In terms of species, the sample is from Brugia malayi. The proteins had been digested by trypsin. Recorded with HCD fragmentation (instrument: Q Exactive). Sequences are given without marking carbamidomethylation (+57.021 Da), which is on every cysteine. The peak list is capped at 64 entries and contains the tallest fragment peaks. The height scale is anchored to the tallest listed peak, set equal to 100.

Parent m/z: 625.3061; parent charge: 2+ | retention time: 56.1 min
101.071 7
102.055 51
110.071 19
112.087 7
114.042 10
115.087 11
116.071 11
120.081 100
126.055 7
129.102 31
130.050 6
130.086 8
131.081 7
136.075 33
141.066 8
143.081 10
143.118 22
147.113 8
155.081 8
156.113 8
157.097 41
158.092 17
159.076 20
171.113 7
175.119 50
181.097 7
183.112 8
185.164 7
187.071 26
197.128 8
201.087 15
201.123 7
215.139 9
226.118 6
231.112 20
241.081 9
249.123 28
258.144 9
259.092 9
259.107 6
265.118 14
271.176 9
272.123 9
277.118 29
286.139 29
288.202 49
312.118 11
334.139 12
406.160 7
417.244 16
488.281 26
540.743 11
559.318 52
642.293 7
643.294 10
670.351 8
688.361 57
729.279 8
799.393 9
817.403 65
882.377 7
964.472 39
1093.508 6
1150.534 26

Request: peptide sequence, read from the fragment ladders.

Precursor record: m/z 625.3061 | charge 2+ | neutral mass 1248.598 Da.

Here is the y series, read from the C-terminus and starting from water plus a proton (19.018):
y1 175.119: +156.101 = R
y2 288.202: +113.083 = L/I
y3 417.244: +129.042 = E
y4 488.281: +71.037 = A
y5 559.318: +71.037 = A
y6 688.361: +129.043 = E
y7 817.403: +129.042 = E
y8 964.472: +147.069 = F
y9 1093.508: +129.036 = E
y10 1150.534: +57.026 = G
From the final y ion to the full peptide (MH+): 99.07 = V

b series | from N-terminus | start H+ (1.007):
b? 157.097: +156.090 = tentatively R, or G + V, order unknown
b? 286.139: +129.042 = E

VGEFEEAAEIR, calculated mass 1248.599 Da, is the peptide that was matched. Caveat: nothing in these steps tells L from I.

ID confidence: 99%
Fragment matches:
120.081	imm(F)
817.403	y7
688.361	y6
559.318	y5
102.055	imm(E)
175.119	y1
288.202	y2
157.097	b2
964.472	y8
129.102	a2
277.118	EF internal
286.139	b3
249.123	EF-CO internal
1150.534	y10
187.071	GE internal
488.281	y4
159.076	GE-CO internal
158.092	y1-NH3
417.244	y3
201.087	EA internal
334.139	GEF internal
115.087	AA-CO internal
143.081	AA internal
241.081	EE-H2O internal
259.092	EE internal
258.144	a3
271.176	y2-NH3
272.123	EAA internal
799.393	y7-H2O
670.351	y6-H2O
112.087	imm(R-NH3)
406.160	EFE internal
1093.508	y9
259.107	EF-H2O internal